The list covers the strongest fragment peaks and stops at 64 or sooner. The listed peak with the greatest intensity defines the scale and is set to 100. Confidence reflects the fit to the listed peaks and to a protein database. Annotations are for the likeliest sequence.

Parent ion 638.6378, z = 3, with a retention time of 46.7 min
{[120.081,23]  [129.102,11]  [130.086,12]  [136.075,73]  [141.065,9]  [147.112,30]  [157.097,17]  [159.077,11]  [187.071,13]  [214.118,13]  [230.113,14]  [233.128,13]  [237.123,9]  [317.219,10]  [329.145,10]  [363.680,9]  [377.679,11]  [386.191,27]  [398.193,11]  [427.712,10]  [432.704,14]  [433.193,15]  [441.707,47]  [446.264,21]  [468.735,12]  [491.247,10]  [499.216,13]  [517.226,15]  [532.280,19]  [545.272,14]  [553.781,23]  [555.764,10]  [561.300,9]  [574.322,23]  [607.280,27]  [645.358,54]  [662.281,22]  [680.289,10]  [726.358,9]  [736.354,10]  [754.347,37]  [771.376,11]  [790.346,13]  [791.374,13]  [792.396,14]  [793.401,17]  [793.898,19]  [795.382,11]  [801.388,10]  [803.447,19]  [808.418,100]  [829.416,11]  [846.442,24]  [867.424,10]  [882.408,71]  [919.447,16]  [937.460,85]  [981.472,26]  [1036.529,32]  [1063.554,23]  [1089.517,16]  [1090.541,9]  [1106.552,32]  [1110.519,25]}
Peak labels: 129.102 [y1-H2O], 130.086 [y1-NH3], 136.075 [imm. Y], 147.112 [y1], 159.077 [a2], 187.071 [b2], 499.216 [b5-H2O], 517.226 [b5], 545.272 [y8-NH3²⁺], 553.781 [y8²⁺], 561.300 [y4], 662.281 [b6-H2O], 680.289 [b6], 790.346 [b7-H2O], 829.416 [y6-NH3], 846.442 [y6], 1089.517 [y8-NH3], 1106.552 [y8]
Best match: ADTQTYQPYNK[Carbamyl]DWIK
Estimated probability: 0.90
Lower-ranked matches: n/a
Modifications: carbamylation on K11 | Chemical formula: C86H124N22O28 | Theoretical neutral mass: 1912.8955 Da | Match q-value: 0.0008 | From protein: Enhancer of rudimentary homolog (ERH, P84090) | Residues: 74-88 | Organism: Homo sapiens | Neutral mass: 1912.892 Da | Stretches of unproven order: A1-D2, T3-T5, P8-Y9, N10-K11, D12-I14

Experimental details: The sample is from Homo sapiens. Sample conditions: material: colon biopsy tissue; clinical group: severe ulcerative colitis; treatment: none (no infliximab history). Digestion: trypsin. Instrument used: Orbitrap Exploris 480. Fragmentation used: HCD.